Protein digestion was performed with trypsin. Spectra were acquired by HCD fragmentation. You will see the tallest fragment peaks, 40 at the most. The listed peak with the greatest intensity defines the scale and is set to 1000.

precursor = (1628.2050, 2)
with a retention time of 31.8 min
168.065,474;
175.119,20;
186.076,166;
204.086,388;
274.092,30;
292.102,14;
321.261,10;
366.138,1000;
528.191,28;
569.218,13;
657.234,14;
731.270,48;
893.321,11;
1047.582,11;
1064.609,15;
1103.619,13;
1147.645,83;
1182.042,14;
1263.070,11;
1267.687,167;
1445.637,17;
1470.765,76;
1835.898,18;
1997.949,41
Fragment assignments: -
Rank 1: not identified
Observed mass: 3254.395 Da